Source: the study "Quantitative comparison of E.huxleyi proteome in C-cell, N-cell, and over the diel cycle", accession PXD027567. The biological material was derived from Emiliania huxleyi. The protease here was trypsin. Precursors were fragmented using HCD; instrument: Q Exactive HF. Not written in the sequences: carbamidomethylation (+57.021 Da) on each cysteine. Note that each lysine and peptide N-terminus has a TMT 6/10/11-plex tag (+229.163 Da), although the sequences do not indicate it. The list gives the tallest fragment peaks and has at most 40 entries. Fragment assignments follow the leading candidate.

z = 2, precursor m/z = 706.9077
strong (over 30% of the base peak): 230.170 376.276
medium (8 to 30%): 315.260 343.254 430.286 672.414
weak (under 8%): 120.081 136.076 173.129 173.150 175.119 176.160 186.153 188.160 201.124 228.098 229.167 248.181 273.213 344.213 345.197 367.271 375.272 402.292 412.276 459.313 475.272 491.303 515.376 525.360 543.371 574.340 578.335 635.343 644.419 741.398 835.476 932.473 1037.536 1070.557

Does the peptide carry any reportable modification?
Negative.

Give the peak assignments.
376.276	y1
491.303	y2
578.335	y3
741.398	y4
1070.557	y7
343.254	b1
430.286	b2
543.371	b3
672.414	b4
835.476	b5
1037.536	b7
412.276	b2-H2O
525.360	b3-H2O
315.260	a1
402.292	a2
515.376	a3
644.419	a4
173.129	int SL-CO
201.124	int SL
136.076	imm Y
230.170	tag ion

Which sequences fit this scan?
ISLEYSDK 0.99

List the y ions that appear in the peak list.
y1, y2, y3, y4 and y7.